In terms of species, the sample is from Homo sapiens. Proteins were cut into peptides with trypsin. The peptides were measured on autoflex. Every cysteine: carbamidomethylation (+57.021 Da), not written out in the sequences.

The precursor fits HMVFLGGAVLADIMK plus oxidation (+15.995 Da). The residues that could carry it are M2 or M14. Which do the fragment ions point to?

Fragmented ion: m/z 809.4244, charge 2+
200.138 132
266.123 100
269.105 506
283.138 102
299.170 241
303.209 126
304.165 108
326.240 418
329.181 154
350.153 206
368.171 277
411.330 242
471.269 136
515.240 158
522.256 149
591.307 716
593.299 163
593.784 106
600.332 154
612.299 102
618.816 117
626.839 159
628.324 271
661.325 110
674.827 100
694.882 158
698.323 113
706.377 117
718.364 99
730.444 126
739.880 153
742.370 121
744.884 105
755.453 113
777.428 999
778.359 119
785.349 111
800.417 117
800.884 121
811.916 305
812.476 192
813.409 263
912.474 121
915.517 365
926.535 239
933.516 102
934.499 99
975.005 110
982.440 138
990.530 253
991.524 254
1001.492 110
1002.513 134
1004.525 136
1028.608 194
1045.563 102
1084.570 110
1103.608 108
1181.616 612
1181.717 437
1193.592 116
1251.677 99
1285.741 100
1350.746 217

M14 carries the modification: HMVFLGGAVLADIM[Oxidation]K. It is M14, and not M2, that fits b2 at 269.105, b3 at 368.171 and b5 at 628.324.

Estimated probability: 0.99
Fragment annotation:
| m/z | ion |
|---|---|
| 269.105 | b2 |
| 299.170 | internal LGGA |
| 368.171 | b3 |
| 515.240 | b4 |
| 522.256 | y4 |
| 593.299 | y5 |
| 600.332 | a5 |
| 628.324 | b5 |
| 706.377 | y6 |
| 742.370 | b7 |
| 777.428 | precursor-CH4SO++ |
| 800.417 | precursor-H2O++ |
| 813.409 | b8 |
| 912.474 | b9 |
| 933.516 | y9 |
| 990.530 | y10 |
| 1103.608 | y11 |
| 1193.592 | b12-H2O |
| 1285.741 | y13-CH4SO |